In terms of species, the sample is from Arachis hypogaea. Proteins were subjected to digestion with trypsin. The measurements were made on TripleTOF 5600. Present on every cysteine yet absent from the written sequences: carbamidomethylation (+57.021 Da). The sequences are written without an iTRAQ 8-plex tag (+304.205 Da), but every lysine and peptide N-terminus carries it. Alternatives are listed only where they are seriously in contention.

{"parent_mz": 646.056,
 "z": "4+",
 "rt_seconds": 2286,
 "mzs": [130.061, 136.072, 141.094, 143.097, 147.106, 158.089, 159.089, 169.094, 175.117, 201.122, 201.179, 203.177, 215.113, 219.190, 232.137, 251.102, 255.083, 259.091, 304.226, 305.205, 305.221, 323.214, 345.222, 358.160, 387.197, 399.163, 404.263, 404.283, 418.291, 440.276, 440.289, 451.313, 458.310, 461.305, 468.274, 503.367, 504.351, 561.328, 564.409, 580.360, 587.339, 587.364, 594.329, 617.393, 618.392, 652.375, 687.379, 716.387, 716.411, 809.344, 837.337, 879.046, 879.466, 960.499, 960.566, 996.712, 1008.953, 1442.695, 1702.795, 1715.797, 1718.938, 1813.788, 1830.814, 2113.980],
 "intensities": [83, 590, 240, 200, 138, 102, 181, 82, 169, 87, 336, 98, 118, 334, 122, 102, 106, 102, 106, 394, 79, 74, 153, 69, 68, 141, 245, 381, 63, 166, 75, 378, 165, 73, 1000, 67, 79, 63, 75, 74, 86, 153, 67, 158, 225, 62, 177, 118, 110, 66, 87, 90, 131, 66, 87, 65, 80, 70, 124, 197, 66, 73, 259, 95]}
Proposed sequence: YPWEGSDRDYQ(deam)YEELLGR - about even; or YPWEGSDRDYQYEELLGR via the M+1 peak - about even
Precursor neutral mass: 2580.195 Da
Assigned peaks for the leading candidate: 175.117 (y1) | 215.113 (y2-NH3) | 232.137 (y2) | 345.222 (y3) | 440.276 (a1) | 458.310 (y4) | 468.274 (b1) | 716.387 (y6) | 879.466 (y7) | 1008.953 (y16++) | 1442.695 (y11) | 1702.795 (b11) | 1813.788 (y15-NH3) | 1830.814 (y15) | 2113.980 (y17)